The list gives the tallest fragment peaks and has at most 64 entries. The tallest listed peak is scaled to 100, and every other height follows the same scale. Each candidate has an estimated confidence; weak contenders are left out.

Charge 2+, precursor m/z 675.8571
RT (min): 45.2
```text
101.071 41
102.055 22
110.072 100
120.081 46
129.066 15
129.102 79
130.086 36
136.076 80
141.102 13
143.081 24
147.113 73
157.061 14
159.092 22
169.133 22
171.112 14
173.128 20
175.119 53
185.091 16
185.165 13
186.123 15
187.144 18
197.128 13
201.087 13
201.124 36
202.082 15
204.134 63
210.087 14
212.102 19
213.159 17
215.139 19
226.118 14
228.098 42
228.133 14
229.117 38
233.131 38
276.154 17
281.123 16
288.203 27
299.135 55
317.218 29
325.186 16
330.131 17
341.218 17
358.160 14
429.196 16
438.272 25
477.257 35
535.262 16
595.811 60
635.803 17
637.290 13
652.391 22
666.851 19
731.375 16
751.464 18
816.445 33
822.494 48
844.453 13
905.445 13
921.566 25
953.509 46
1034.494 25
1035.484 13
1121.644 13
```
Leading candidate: [Acetyl]-ANAVHGLAEEIGK (75%)
Ion assignments: {"y1": 147.113, "y2": 204.134, "y3": 317.218, "y8": 816.445, "y9": 953.509, "y9++": 477.257, "b2": 228.098, "b3": 299.135, "b5": 535.262, "b9": 905.445, "b10": 1034.494, "y1-H2O": 129.102, "y1-NH3": 130.086, "y2-H2O": 186.123, "b2-H2O": 210.087, "b3-H2O": 281.123, "p-H2O++": 666.851, "int(AEE)": 330.131, "int(EEIG)": 429.196, "imm E": 102.055, "imm H": 110.072}

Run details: Sample source (organism): Drosophila melanogaster. The peptides result from digestion with trypsin. Instrument: Q Exactive, HCD.